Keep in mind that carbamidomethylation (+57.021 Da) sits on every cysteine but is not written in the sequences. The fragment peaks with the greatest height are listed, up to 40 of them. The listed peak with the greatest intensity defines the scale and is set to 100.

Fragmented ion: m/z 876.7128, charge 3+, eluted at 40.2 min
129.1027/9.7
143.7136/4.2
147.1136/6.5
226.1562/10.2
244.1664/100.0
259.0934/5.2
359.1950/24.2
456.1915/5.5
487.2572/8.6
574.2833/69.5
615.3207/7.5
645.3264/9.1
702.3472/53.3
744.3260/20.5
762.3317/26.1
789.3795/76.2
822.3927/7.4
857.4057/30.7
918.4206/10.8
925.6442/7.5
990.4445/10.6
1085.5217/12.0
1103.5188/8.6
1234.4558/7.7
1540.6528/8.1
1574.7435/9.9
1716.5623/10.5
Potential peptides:
#1 ATGSDSSGVIDLTM(ox)DDEESGASQDPK (good)
Molecular formula: C103H166N28O50S | Error: +5.2 ppm | Matched intensity: 88% | Taxon: Homo sapiens | Stretches of unproven order: A1-V9, I10-D11, T13-E17
Explained peaks: y2 = 244.1664, y8 = 789.3795, y5 = 574.2833, y7 = 702.3472, b10-H2O = 857.4057, b9 = 762.3317, y3 = 359.1950, b9-H2O = 744.3260, b12-H2O = 1085.5217, y9 = 918.4206, b11 = 990.4445, y2-H2O = 226.1562, y1-H2O = 129.1027, y6 = 645.3264, b12 = 1103.5188, y4 = 487.2572, y1 = 147.1136, internal EE = 259.0934

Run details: Sample source (organism): Homo sapiens. The proteins had been digested by trypsin. Fragmentation method: HCD.